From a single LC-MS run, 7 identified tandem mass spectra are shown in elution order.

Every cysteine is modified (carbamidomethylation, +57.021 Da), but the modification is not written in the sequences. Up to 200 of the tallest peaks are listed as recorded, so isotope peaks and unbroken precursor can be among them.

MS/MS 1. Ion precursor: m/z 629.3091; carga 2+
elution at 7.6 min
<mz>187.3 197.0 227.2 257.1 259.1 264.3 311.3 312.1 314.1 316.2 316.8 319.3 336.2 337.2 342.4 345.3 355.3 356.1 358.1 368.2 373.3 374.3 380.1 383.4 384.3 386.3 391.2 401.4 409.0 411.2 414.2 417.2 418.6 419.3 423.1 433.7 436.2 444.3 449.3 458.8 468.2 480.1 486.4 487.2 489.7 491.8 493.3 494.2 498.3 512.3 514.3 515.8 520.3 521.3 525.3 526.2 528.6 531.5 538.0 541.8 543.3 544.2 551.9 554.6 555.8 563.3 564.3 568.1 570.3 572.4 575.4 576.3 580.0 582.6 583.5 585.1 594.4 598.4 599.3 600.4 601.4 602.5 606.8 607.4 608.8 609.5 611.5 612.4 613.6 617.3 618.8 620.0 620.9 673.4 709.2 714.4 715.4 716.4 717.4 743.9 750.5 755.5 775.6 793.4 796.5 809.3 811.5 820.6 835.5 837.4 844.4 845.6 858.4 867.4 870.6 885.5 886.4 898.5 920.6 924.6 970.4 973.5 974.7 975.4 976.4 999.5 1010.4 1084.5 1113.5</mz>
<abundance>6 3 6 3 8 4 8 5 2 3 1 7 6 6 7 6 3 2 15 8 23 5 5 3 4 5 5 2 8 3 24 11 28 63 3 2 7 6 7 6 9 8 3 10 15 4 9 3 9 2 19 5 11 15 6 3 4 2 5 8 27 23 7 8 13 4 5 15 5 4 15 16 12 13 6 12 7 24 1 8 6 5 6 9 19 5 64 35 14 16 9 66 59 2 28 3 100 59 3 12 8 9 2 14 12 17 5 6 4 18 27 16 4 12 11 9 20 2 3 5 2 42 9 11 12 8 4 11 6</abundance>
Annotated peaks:
373.3: y3
444.3: y4
531.5: y5
715.4: y7
844.4: y8
973.5: y9
487.2: y9²⁺
580.0: y11²⁺
414.2: b4
543.3: b5
885.5: b9
355.3: y3-H2O
514.3: y5-NH3
600.4: y6-H2O
1084.5: y10-NH3
525.3: b5-H2O
867.4: b9-H2O
386.3: a4
620.0: precursor-H2O²⁺
374.3: y3 M+1
716.4: y7 M+1
845.6: y8 M+1
Candidate peptides: {"VGQEEPSSAPTR": "99%"}
PTMs: none; Bonds covered: 7 of 11; Taxon: Rattus norvegicus; Residues whose order the peaks leave open: G2-Q3, P6-S7, P10-R12

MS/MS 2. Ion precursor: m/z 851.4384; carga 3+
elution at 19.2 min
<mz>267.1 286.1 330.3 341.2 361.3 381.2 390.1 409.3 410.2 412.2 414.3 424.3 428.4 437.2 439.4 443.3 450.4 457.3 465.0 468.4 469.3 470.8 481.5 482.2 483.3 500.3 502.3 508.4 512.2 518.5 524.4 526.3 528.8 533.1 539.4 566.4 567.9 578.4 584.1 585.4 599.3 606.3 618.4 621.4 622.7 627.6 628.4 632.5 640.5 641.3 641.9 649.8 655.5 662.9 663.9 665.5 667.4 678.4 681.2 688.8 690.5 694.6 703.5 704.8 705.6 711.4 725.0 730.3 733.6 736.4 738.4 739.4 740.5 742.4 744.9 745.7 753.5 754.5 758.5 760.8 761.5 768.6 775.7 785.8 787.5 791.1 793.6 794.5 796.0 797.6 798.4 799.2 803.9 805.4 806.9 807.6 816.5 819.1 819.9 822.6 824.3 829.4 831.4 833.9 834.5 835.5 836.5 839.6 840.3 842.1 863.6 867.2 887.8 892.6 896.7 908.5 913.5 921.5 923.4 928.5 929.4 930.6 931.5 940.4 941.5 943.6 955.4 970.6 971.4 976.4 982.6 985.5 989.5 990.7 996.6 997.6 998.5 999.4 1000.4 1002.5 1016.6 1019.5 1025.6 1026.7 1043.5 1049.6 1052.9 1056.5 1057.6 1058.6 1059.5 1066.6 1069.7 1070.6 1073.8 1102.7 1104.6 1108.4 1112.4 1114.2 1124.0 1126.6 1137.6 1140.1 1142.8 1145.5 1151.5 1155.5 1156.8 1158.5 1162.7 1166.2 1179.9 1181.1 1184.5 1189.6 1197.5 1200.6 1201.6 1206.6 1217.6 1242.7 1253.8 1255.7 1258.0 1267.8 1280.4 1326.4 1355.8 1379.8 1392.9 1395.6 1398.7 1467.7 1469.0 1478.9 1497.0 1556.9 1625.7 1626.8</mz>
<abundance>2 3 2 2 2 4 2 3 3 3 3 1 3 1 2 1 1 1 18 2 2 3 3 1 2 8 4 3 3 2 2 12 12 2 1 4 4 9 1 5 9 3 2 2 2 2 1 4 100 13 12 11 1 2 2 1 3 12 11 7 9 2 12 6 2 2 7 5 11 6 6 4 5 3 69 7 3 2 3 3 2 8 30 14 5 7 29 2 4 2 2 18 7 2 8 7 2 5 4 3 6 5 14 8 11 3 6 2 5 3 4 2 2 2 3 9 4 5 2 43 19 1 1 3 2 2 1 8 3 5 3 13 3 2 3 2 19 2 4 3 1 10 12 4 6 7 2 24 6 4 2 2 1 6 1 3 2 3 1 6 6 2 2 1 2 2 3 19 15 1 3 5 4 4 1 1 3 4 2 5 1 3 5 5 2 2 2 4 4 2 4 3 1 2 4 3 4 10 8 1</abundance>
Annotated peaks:
502.3: y4
831.4: y7
928.5: y8
465.0: y8²⁺
500.3: y9²⁺
1056.5: y10
528.8: y10²⁺
1155.5: y11
578.4: y11²⁺
1355.8: y13
678.4: y13²⁺
985.5: y19²⁺
940.4: b9
599.3: b12²⁺
649.8: b13²⁺
793.6: b24³⁺
733.6: y15-H2O²⁺
690.5: b14-H2O²⁺
768.6: b16-H2O²⁺
929.4: y8 M+1
941.5: b9 M+1
1057.6: y10 M+1
Candidate peptides: {"ASAPKEQDLEGATVVGAPAEEQKAR": "99%"}
PTMs: none; Bonds covered: 11 of 24; Taxon: Rattus norvegicus; Residues whose order the peaks leave open: A1-E6, Q7-L9, E10-A12, A19-E21, Q22-A24

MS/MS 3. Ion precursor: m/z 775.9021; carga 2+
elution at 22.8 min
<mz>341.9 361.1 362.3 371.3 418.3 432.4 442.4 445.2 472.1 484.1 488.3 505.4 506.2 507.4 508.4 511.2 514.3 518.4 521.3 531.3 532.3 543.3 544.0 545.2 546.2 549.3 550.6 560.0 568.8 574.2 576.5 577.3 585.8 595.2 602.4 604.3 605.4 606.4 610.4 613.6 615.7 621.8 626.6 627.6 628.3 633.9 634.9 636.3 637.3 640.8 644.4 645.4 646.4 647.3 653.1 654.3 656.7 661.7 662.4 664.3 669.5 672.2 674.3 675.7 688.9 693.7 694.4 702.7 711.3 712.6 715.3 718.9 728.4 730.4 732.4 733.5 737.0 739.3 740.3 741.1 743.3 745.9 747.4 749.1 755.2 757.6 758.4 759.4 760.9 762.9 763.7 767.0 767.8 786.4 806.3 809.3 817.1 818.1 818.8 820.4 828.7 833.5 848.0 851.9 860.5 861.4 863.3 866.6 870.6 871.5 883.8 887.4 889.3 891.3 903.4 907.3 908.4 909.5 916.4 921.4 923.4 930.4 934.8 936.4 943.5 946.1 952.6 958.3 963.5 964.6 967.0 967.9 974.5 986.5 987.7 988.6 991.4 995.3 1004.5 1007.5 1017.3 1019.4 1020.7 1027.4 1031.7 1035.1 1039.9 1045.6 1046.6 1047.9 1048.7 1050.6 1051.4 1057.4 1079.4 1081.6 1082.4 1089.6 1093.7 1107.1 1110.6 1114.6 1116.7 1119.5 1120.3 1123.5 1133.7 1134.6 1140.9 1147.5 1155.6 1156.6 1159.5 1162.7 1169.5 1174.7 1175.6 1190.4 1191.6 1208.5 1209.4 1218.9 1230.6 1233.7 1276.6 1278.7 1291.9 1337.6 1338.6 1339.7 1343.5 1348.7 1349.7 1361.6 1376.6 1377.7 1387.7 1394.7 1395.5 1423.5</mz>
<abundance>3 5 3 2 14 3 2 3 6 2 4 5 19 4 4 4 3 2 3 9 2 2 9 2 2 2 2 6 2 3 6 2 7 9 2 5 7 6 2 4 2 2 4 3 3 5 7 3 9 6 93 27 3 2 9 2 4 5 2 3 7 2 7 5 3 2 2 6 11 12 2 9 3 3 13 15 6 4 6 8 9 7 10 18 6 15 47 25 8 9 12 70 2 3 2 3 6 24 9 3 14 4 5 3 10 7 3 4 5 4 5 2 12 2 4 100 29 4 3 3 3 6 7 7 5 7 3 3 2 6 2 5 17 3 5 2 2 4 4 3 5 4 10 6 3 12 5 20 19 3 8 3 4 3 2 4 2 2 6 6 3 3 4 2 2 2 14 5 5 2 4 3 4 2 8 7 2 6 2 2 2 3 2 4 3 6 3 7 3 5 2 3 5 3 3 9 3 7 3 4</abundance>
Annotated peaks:
418.3: y4
531.3: y5
644.4: y6
974.5: y9
1045.6: y10
1174.7: y11
1337.6: y12
747.4: y13²⁺
506.2: b4
664.3: b6
907.3: b8
1133.7: b10
488.3: b4-H2O
549.3: a5
636.3: a6
767.0: precursor-H2O²⁺
507.4: b4 M+1
532.3: y5 M+1
645.4: y6 M+1
908.4: b8 M+1
1134.6: b10 M+1
1175.6: y11 M+1
1338.6: y12 M+1
Candidate peptides: {"GRYEASQDLLGSVR": "99%"}
PTMs: none; Bonds covered: 9 of 13; Taxon: Rattus norvegicus; Residues whose order the peaks leave open: Q7-D8, G11-R14

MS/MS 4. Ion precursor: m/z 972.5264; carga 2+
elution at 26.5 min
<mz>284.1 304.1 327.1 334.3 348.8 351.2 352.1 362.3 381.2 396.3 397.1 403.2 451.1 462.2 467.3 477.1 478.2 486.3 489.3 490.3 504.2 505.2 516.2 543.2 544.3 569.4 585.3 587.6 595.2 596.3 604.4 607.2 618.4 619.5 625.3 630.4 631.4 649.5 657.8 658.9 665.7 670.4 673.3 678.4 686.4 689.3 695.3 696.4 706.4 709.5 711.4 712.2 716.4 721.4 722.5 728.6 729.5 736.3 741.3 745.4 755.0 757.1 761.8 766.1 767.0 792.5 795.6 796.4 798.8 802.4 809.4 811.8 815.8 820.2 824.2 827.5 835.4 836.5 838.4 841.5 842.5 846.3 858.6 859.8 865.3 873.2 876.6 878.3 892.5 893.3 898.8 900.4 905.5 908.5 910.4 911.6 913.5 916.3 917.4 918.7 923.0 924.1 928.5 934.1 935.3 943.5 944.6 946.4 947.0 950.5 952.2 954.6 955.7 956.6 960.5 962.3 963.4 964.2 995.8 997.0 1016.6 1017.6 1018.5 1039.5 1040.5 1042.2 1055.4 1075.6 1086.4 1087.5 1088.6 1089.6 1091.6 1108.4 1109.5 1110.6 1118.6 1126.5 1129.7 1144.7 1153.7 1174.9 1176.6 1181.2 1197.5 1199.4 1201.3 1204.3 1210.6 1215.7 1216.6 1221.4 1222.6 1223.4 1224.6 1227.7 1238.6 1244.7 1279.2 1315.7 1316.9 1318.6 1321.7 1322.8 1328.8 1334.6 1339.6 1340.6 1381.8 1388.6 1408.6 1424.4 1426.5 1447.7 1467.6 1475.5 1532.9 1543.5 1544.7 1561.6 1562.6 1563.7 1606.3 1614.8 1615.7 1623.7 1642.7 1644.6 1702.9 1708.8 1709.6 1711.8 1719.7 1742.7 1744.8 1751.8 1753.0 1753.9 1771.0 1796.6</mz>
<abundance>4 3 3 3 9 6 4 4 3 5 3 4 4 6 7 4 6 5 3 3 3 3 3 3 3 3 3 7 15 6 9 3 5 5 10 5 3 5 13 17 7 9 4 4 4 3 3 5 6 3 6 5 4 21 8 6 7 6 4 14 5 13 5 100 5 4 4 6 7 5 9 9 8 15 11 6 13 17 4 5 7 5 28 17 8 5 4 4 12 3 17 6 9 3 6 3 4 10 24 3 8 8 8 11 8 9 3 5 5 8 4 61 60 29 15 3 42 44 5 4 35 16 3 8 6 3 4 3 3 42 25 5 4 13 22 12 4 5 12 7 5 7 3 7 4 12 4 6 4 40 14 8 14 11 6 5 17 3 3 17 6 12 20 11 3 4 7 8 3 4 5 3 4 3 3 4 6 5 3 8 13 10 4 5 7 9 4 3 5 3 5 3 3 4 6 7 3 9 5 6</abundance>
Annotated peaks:
304.1: y2
403.2: y3
504.2: y4
745.4: y6
858.6: y7
1016.6: y9
1087.5: y10
1215.7: y11
766.1: y14²⁺
729.5: b7
928.5: b9
1086.4: b11
841.5: y7-NH3
396.3: b4-H2O
711.4: b7-H2O
1751.8: b17-H2O
963.4: precursor-H2O²⁺
859.8: y7 M+1
1017.6: y9 M+1
1088.6: y10 M+1
1216.6: y11 M+1
Candidate peptides: {"QVADSEVKAGTLQLTVER": "90%"}
PTMs: none; Bonds covered: 9 of 17; Taxon: Rattus norvegicus; Residues whose order the peaks leave open: Q1-D4, S5-V7, G10-T11, Q13-L14, E17-R18

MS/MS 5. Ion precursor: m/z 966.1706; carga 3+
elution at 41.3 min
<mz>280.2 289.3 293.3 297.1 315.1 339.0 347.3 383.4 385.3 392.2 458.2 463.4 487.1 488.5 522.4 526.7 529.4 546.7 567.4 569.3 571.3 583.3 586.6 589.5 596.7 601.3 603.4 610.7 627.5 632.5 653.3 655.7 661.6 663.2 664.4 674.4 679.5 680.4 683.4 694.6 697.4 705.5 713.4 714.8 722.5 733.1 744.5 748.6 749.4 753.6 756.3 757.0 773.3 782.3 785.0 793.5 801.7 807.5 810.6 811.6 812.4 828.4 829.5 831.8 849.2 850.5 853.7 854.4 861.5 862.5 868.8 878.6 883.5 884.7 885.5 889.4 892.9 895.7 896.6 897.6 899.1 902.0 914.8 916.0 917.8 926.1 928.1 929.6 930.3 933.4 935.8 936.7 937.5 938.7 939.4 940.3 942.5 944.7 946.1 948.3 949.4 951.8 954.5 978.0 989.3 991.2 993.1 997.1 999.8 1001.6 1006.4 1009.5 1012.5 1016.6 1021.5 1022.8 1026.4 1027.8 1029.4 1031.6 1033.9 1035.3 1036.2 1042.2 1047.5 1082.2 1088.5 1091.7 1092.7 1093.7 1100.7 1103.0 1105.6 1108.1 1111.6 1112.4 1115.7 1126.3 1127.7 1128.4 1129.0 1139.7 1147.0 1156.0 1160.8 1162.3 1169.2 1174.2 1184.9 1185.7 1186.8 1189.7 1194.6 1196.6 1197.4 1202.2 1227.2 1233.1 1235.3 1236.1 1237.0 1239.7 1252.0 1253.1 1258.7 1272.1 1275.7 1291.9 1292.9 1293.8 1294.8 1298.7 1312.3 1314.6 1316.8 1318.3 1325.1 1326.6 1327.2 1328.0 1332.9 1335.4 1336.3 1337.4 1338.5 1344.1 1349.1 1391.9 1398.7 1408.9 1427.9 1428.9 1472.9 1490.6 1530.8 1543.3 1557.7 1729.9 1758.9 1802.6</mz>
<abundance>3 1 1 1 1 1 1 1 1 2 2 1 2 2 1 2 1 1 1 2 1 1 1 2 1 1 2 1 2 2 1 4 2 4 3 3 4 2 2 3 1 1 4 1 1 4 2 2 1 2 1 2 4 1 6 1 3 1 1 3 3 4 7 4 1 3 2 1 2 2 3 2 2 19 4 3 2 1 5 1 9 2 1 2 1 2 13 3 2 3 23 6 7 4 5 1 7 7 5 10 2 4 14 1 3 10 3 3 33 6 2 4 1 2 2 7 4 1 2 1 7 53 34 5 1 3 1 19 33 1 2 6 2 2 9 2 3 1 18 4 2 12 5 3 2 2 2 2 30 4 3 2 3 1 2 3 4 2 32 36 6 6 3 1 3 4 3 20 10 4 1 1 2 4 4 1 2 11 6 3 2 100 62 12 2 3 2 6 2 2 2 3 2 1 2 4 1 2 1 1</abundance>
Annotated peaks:
935.8: y17²⁺
999.8: y18²⁺
1035.3: y19²⁺
1091.7: y20²⁺
1184.9: y22²⁺
1235.3: y23²⁺
1291.9: y24²⁺
1335.4: y25²⁺
828.4: b8
884.7: y25-H2O³⁺
1009.5: b10-H2O
1326.6: y25-H2O²⁺ or y25-NH3²⁺
Candidate peptides: {"VQSLTDALAQSSASLTSSQDKNLYLQK": "90%"}
PTMs: none; Bonds covered: 8 of 26; Taxon: Rattus norvegicus; Residues whose order the peaks leave open: V1-Q2, D6-A7, S11-K27

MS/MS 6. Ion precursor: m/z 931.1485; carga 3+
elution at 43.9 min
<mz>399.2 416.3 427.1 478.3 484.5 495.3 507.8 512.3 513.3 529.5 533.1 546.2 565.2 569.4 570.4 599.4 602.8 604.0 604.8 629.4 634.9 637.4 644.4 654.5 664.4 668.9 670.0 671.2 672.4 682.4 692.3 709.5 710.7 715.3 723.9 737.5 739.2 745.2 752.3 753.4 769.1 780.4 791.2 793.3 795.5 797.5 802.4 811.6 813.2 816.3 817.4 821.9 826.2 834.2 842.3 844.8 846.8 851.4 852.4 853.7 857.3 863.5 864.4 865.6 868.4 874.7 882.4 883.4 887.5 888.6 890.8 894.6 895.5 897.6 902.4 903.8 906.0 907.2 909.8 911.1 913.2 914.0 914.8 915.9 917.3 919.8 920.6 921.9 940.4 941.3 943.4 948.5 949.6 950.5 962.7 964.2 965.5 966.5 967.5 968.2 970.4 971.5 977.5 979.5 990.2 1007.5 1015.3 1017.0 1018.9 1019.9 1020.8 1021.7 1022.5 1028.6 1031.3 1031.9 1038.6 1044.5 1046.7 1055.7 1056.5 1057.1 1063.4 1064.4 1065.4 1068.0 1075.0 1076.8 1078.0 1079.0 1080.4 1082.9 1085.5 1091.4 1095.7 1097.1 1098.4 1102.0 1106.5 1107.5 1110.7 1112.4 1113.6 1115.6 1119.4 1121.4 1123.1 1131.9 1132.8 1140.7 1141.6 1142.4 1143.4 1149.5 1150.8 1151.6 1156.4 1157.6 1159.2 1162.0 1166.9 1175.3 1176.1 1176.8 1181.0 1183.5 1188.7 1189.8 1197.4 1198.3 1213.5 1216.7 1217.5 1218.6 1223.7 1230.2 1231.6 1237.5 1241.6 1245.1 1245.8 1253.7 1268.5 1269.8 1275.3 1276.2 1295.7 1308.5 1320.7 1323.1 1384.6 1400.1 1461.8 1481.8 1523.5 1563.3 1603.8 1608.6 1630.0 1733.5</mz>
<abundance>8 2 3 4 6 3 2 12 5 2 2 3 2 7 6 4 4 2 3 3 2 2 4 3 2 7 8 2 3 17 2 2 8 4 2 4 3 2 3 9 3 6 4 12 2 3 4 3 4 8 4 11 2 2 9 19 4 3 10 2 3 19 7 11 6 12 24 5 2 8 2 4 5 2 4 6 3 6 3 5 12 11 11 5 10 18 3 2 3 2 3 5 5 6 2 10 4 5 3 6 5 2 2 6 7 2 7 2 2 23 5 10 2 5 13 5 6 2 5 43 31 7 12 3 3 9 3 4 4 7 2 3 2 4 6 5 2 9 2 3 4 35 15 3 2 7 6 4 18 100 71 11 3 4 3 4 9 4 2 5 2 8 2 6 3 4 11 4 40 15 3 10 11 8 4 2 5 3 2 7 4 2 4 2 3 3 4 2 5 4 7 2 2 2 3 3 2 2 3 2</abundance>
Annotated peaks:
416.3: y4
1019.9: y17²⁺
1055.7: y18²⁺
1112.4: y19²⁺
1140.7: y20²⁺
1197.4: y21²⁺
512.3: b5
569.4: b6
682.4: b7
753.4: b8
852.4: b9
949.6: b10
1188.7: b21²⁺
513.3: b5 M+1
Candidate peptides: {"GFGHIGIAVPDVYEACKRFEELGVK": "99%"}
PTMs: only the fixed ones; Bonds covered: 8 of 24; Taxon: Rattus norvegicus; Residues whose order the peaks leave open: G1-H4, D11-E21, L22-K25

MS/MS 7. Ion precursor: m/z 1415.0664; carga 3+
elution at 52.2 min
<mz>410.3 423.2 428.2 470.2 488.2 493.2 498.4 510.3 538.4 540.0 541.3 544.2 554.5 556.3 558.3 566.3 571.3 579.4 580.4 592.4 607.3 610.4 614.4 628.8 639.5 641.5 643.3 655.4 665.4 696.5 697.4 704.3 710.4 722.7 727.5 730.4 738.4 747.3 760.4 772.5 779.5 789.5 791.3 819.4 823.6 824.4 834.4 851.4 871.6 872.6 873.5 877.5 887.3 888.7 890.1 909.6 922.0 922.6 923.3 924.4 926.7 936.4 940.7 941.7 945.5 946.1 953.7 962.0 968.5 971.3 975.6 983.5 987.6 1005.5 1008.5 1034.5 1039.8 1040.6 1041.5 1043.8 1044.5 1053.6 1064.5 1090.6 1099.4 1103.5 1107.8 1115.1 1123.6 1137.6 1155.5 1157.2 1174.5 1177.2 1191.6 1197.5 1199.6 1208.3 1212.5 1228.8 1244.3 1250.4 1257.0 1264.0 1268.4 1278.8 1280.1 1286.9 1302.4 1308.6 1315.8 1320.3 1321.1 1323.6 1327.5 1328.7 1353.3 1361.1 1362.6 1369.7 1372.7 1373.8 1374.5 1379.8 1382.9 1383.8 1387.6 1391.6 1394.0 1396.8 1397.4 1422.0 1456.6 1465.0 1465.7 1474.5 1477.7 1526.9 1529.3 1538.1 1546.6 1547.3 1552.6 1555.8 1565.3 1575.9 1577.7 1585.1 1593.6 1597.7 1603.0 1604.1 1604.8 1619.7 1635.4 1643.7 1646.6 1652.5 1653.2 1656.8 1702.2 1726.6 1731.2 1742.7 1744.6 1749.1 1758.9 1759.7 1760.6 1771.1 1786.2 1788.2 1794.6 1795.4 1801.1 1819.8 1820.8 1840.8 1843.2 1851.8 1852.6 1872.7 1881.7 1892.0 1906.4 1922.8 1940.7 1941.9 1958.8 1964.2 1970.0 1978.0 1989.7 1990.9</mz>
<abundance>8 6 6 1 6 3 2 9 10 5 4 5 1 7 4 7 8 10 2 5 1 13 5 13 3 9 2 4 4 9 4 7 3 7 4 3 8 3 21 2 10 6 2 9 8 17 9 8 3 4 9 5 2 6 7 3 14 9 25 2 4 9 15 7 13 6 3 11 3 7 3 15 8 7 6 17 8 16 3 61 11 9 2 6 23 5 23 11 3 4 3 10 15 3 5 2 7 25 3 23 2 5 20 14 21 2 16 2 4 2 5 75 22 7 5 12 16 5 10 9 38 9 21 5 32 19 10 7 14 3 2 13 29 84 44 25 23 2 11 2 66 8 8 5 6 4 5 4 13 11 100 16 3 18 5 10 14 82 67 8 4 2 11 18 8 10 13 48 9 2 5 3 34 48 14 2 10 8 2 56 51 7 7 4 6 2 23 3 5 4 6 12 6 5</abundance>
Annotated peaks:
760.4: y7
987.6: y9
1372.7: y12
945.5: y17²⁺
1043.8: y19²⁺
1107.8: y20²⁺
1157.2: y21²⁺
1465.0: y26²⁺
1546.6: y27²⁺
1652.5: y29²⁺
1758.9: y31²⁺
1794.6: y32²⁺
1353.3: y36³⁺
727.5: b7
940.7: b9
1315.8: b12
1604.8: b15
1257.0: b23²⁺
1742.7: b31²⁺
710.4: b7-NH3
824.4: b8-NH3
1320.3: y23²⁺ or y35³⁺
1603.0: y28²⁺ or y14
941.7: b9 M+1
1373.8: y12 M+1
Candidate peptides: {"VSVEQIANVVLYSSDYYVKPVASEETQEKVQPNSTLTK": "90%"}
PTMs: none; Bonds covered: 15 of 37; Residues whose order the peaks leave open: V1-S2, V3-I6, N8-V9, V10-L11, S13-D15, P20-V21, A22-S23, E24-T26, Q27-K29, V30-Q31, P32-K38

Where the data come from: Source species: Rattus norvegicus. Sample details: strain: Brown Norway; material: retina; health: ocular hypertension; treatment: hypertonic saline episcleral vein injection; time: 3 weeks after ocular hypertension. The digesting enzyme was trypsin. The peptides were measured on LTQ Orbitrap Velos. Fragment tolerance: 0.5 m/z.